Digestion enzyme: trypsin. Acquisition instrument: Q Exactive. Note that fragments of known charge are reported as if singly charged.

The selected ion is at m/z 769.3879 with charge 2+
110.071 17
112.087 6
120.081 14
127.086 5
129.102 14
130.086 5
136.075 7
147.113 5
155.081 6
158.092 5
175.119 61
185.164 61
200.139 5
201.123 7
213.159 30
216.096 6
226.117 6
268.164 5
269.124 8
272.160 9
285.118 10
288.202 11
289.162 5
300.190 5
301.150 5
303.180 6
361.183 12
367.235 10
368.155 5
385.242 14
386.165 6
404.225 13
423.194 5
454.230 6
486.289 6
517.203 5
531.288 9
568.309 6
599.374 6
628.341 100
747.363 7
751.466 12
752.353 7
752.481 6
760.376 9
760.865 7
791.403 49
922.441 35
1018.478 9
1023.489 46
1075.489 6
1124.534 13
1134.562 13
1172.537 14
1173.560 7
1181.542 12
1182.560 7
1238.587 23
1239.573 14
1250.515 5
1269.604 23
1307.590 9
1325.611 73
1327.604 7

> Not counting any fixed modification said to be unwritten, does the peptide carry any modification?
No, none to report.

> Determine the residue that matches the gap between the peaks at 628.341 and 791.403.
The observed gap, 163.062, agrees with the residue mass of tyrosine (Y), 163.063.

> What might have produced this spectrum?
{"LLSGGSTMYPGIADR": "99%"}

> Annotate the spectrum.
y1 = 175.119, y3 = 361.183, y5 = 531.288, y6 = 628.341, y7 = 791.403, y8 = 922.441, y9 = 1023.489, b8 = 747.363, y1-NH3 = 158.092, parent-H2O²⁺ = 760.376, parent-NH3²⁺ = 760.865, int. PGI = 268.164, int. PGIAD = 454.230, imm. R-NH3 = 112.087, imm. Y = 136.075